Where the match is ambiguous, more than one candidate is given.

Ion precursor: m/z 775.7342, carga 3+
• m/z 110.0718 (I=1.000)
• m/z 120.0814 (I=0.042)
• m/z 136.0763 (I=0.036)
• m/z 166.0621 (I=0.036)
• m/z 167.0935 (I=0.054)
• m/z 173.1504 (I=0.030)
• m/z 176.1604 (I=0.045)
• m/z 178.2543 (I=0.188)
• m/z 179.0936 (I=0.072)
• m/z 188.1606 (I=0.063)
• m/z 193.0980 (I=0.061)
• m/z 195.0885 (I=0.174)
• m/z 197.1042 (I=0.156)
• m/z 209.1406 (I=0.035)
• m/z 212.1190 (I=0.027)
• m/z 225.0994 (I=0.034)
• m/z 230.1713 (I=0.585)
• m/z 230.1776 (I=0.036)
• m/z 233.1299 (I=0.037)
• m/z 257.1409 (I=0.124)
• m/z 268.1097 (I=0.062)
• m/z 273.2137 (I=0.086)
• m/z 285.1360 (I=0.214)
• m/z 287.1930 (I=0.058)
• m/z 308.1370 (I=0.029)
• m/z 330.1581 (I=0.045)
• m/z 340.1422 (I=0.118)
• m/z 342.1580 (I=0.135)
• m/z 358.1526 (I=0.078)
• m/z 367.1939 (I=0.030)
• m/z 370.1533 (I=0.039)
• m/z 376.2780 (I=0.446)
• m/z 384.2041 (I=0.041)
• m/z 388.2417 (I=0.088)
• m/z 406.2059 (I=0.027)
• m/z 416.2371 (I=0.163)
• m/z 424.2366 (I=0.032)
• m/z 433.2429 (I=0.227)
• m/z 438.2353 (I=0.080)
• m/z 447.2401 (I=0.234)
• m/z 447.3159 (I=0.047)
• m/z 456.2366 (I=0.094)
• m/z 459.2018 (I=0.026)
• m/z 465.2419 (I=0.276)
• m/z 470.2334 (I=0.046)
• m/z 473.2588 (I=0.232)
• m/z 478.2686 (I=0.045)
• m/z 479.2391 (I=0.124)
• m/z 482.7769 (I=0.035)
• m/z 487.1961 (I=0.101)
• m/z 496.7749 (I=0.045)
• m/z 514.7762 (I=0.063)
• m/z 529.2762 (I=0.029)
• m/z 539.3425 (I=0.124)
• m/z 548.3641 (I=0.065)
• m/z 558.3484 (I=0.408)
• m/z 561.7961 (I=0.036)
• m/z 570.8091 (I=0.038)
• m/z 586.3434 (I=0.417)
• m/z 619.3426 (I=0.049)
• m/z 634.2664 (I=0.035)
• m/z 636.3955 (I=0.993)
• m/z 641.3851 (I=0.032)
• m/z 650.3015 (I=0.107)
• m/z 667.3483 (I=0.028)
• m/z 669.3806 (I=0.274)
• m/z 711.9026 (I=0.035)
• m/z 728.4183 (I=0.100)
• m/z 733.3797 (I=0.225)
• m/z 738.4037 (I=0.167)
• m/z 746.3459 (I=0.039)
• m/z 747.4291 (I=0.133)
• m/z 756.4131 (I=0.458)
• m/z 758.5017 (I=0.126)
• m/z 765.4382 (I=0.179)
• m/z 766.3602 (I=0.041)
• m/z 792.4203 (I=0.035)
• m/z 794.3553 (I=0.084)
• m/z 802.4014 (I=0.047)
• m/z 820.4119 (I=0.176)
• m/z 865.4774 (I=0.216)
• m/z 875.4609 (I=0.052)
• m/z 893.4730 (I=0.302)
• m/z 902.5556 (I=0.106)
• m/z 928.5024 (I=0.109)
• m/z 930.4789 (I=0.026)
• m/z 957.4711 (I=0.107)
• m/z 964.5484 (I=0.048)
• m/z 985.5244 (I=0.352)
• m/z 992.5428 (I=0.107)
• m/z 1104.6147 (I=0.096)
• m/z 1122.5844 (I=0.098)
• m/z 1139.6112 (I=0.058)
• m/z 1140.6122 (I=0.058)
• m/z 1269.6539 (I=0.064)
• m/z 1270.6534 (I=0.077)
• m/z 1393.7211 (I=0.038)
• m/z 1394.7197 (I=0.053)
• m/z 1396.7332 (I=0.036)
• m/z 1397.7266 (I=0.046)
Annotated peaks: 376.2780 is y1+ +K[TMT6plex], 539.3425 is y2+ +Y, 636.3955 is y3+ +P, 765.4382 is y4+ +E, 928.5024 is y5+ +Y, 985.5244 is y6+ +G, 1122.5844 is y7+ +H, 561.7961 is y7++, 1269.6539 is y8+ +F, 287.1930 is b1+ +[TMT6plex]-G, 416.2371 is b2+ +E, 473.2588 is b3+ +G, 586.3434 is b4+ +I, 733.3797 is b5+ +M[Oxidation], 820.4119 is b6+ +S, 957.4711 is b7+ +H, 479.2391 is b7++, 747.4291 is y4-H2O+, 669.3806 is b5-CH4SO+, 756.4131 is b6-CH4SO+, 802.4014 is b6-H2O+, 893.4730 is b7-CH4SO+, 470.2334 is b7-H2O++, 992.5428 is b8-CH4SO+, 1139.6112 is b9-CH4SO+, 388.2417 is a2+, 558.3484 is a4+, 792.4203 is a6+, 167.0935 is internal HG-CO, 195.0885 is internal HG, 197.1042 is internal SH-CO, 225.0994 is internal SH, 257.1409 is internal FH-CO, 285.1360 is internal FH, 342.1580 is internal FHG, 358.1526 is internal HGY, 384.2041 is internal HVF, 487.1961 is internal HGYE, 110.0718 is imm H, 120.0814 is imm F, 136.0763 is imm Y, 230.1713 is whole tag, 1140.6122 is b9-CH4SO+ 13C, 1270.6534 is y8+ 13C
Plausible peptides:
  [TMT6plex]-GEGIM[Oxidation]SHVFHGYEPYK[TMT6plex] (prob. 0.99)
Modified residues: a TMT 6/10/11-plex tag on the N-terminus, oxidation on M5 and a TMT 6/10/11-plex tag on K16 | Calculated monoisotopic mass: 2324.1665 Da | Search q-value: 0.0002 | Species: Desulfitobacterium hafniense | Residues the ladder does not order: none

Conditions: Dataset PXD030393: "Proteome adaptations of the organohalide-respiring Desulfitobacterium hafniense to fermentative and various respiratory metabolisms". The sample analysed here came from Desulfitobacterium hafniense DCB-2. Experimental condition: strain: DCB-2; material: cells; extract: OFF-Gel peptide fraction; fraction: 07. The proteins underwent trypsin digestion. The instrument was Orbitrap Fusion Lumos, and the fragmentation method was HCD.